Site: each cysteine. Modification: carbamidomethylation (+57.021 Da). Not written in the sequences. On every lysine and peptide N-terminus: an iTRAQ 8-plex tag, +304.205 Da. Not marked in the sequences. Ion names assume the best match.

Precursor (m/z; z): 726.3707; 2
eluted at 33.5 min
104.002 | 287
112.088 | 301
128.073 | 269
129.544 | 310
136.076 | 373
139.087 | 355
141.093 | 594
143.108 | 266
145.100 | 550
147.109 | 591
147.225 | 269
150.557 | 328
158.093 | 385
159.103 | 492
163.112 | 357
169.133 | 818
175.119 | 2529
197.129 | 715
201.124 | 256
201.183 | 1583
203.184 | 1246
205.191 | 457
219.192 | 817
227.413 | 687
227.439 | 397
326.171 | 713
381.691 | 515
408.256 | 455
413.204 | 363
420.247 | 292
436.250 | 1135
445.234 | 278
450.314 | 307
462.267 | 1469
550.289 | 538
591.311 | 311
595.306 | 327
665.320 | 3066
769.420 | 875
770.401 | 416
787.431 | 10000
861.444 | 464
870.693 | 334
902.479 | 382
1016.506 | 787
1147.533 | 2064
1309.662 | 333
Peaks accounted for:
m/z 175.119: y1
m/z 462.267: y4
m/z 591.311: y5
m/z 787.431: y7
m/z 1016.506: y9
m/z 436.250: b1
m/z 550.289: b2
m/z 665.320: b3
m/z 861.444: b5
m/z 158.093: y1-NH3
m/z 445.234: y4-NH3
m/z 769.420: y7-H2O
m/z 770.401: y7-NH3
m/z 1147.533: b8-NH3
m/z 408.256: a1
m/z 169.133: int. PV-CO
m/z 197.129: int. PV
m/z 201.124: int. SL
m/z 326.171: int. PVE
m/z 413.204: int. PVES
m/z 112.088: immonium R-NH3
Rank 1: MNDPVESSLR [98%]
Modified residues: only the fixed ones
Calculated mass: 1450.7393 Da
Precursor error: -8.6 ppm
Intensity explained: 69%
Backbone bonds with an ion: 6 of 9
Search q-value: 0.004

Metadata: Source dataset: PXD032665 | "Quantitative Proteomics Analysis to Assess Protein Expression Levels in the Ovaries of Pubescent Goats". organism=Capra hircus. Sample details: strain: Anhui white goat; material: ovary; itraq mix: prepubertal and pubertal ovaries. Digestion enzyme: trypsin. Tandem mass spectra were obtained on Q Exactive HF.